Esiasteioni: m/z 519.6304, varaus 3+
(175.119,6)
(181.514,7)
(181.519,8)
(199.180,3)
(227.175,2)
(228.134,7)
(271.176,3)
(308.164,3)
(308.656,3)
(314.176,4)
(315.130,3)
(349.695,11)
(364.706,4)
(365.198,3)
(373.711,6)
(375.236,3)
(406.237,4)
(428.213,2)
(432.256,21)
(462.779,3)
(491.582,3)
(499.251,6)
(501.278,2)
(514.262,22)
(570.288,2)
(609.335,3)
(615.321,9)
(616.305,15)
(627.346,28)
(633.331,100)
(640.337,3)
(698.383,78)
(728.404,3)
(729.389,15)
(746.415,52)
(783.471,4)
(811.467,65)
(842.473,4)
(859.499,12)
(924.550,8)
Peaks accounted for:
y1 +R 175.119
y3 +SL 375.236
y4 +G 432.256
y6 +NS 633.331
y7 +L 746.415
y7^2 373.711
y8 +I 859.499
b3 +KAA 271.176
b6 +GAD 514.262
b7 +I 627.346
b7^2 314.176
b8 +A 698.383
b8^2 349.695
b9 +I 811.467
b9^2 406.237
b10 +L 924.550
b10^2 462.779
y5-H2O 501.278
y6-H2O 615.321
y6-NH3 616.305
y6-H2O^2 308.164
y6-NH3^2 308.656
y7-H2O 728.404
y7-NH3 729.389
y7-H2O^2 364.706
y7-NH3^2 365.198
y8-NH3 842.473
b7-H2O 609.335
a9 783.471
int. IL-CO 199.180
int. IL 227.175
int. LN 228.134
int. AGAD 315.130
Candidate sequences:
1. KAAGADIAILNSGSLR [secure, 99%]
PTMs: none; Theoretical neutral mass: 1555.8682 Da; Error: +0.7 ppm; Share of listed intensity explained: 94%; Backbone bonds with an ion: 9 of 15; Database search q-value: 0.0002; Taxon: Chlamydomonas reinhardtii; Neutral mass: 1555.869 Da; Residues the ladder does not order: K1-A3, G4-D6, N11-S12, S14-L15

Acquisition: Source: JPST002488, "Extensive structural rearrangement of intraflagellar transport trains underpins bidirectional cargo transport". Species: Chlamydomonas reinhardtii. The sample: strain: CC-4422 (dhc1b-3, mt+); genotype: dhc1b-3 temperature-sensitive dynein-2 heavy chain mutant; material: cilia; treatment: 34 °C for 10 hours, in situ DSSO cross-linking; medium: Tris-acetate-phosphate (TAP); extract: DSSO cross-linked peptides, size exclusion chromatography fraction; fraction: SEC C4. Proteolysis was carried out with trypsin. Instrument | Orbitrap Eclipse.